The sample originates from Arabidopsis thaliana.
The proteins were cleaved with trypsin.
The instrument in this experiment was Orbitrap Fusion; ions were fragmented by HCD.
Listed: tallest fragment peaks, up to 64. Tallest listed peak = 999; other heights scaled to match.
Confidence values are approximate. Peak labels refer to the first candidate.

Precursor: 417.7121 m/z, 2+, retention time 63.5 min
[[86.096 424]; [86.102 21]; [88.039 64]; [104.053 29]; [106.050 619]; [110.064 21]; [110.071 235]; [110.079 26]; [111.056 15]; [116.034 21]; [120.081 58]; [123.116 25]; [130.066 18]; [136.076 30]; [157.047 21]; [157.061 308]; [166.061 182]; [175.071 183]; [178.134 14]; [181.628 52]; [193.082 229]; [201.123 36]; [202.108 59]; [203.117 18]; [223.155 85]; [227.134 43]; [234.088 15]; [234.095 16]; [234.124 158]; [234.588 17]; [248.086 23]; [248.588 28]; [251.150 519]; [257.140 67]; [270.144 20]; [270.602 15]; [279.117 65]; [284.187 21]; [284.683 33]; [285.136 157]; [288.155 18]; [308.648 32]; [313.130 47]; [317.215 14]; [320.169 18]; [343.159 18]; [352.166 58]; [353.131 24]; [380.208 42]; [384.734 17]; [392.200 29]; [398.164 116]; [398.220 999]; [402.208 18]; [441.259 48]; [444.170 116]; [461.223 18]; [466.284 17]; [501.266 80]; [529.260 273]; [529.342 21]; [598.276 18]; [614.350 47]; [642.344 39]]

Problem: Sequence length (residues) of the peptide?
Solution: Number of residues: 7.

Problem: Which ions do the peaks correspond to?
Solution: y(1)+ (106.050) | y(2)+ (193.082) | b(2)+ (251.150) | b(3)+ (398.220) | b(4)+ (529.260) | b(5)+ (642.344) | y(1)-H2O+ (88.039) | y(2)-H2O+ (175.071) | y(3)-H2O+ (288.155) | y(6)-H2O++ (352.166) | b(3)-H2O+ (380.208) | a(2)+ (223.155) | a(4)+ (501.266) | a(5)+ (614.350) | internal-LS (201.123) | internal-HF-CO (257.140) | internal-FM (279.117) | internal-HF (285.136) | internal-FML (392.200) | imm L/I (86.096) | imm M (104.053) | imm H (110.071) | imm F (120.081)

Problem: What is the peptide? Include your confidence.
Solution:
- IHFMLSS (0.95)

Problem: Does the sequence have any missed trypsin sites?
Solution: The peptide contains none.

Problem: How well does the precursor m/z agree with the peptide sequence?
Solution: Theoretical m/z 417.7126; mass error -1.1 ppm.

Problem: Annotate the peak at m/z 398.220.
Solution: The annotation at m/z 398.220 is b(3)+, which stands for the first 3 residues (IHF), charge 1+.

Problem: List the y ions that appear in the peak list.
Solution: y1 and y2.